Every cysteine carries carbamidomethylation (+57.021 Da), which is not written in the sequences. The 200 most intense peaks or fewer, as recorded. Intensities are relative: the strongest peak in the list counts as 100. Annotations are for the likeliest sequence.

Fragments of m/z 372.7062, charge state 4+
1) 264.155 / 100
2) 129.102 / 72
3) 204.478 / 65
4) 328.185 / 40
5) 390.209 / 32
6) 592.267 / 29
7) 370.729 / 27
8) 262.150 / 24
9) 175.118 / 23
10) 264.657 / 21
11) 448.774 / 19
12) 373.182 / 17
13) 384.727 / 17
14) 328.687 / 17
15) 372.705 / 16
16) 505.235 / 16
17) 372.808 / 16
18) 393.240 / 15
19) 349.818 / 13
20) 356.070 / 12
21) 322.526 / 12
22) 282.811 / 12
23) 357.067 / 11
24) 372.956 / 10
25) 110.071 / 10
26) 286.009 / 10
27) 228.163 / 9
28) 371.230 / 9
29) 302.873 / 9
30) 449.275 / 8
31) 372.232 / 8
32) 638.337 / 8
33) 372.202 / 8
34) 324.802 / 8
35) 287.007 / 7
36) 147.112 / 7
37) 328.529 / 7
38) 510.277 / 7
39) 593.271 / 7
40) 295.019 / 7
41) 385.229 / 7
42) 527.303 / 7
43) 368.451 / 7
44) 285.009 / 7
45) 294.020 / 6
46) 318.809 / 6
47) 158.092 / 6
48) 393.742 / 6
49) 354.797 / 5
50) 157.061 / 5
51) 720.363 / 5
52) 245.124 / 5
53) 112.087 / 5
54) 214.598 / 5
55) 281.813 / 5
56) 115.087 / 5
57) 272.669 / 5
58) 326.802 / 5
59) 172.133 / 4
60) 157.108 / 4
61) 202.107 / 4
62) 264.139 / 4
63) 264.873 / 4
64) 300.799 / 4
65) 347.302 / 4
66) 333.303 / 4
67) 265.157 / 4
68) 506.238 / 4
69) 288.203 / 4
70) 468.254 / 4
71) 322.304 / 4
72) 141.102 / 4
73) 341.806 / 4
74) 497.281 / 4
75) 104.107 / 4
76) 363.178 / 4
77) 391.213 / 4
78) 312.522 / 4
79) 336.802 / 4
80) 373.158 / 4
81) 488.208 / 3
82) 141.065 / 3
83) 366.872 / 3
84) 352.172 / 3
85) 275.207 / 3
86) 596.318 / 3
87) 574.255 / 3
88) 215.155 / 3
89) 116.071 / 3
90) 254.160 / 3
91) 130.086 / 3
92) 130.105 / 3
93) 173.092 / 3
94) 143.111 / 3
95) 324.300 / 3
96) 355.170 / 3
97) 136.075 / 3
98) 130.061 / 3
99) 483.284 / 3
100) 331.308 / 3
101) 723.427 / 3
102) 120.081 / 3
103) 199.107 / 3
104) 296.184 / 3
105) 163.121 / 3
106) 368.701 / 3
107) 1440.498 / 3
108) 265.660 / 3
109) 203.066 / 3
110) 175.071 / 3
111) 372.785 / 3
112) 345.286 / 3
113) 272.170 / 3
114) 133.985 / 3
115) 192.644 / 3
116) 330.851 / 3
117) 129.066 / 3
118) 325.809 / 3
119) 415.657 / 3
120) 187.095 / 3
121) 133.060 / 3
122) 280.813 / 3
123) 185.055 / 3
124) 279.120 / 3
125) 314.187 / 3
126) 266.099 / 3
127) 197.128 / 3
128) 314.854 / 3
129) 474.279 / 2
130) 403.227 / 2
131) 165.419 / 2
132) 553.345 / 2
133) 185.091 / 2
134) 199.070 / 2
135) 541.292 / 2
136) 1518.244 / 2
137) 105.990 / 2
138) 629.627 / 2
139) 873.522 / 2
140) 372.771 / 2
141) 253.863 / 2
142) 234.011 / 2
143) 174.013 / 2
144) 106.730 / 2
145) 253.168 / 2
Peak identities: y1 = 175.12; y2 = 262.15; y3 = 390.21; y4 = 505.24; y5 = 592.27; y6 = 720.36; b2²⁺ = 157.11; b4 = 527.30; b4²⁺ = 264.16; b5²⁺ = 328.19; b6²⁺ = 384.73; b7²⁺ = 448.77; b8³⁺ = 328.53; b9³⁺ = 366.87; y1-NH3 = 158.09; y2-NH3 = 245.12; y3-NH3²⁺ = 187.10; y4-NH3 = 488.21; y5-H2O = 574.26; y6-NH3²⁺ = 352.17; b2-NH3 = 296.18; b4-NH3 = 510.28; b5-NH3 = 638.34; b8-H2O²⁺ = 483.28; b9-NH3²⁺ = 541.29; precursor-NH3⁴⁺ = 368.45; precursor⁴⁺ = 372.71; internal SD-CO = 175.07; internal SD-H2O = 185.06; internal SD = 203.07; immonium R-NH3 = 112.09; b4²⁺+i = 264.66; b4²⁺+2i = 265.16; b4²⁺+3i = 265.66; b5²⁺+i = 328.69; precursor-NH3⁴⁺+i = 368.70; b6²⁺+i = 385.23; y3+i = 391.21; b7²⁺+i = 449.28; y4+i = 506.24; y5+i = 593.27
Sequence: RRVDQLKSDQSR (confidence 99%)
Mods: none
Formula: C59H106N24O21
Precursor mass error: -0.5 ppm
Cleavages seen: 9 of 11
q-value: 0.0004
Taxon: Homo sapiens
Stretches of unproven order: V3-D4

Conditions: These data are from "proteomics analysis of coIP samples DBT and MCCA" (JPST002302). Organism(s): Mus musculus. The sample: treatment: IgG control pull-down. The proteins were cleaved with trypsin. Acquisition: HCD on Q Exactive.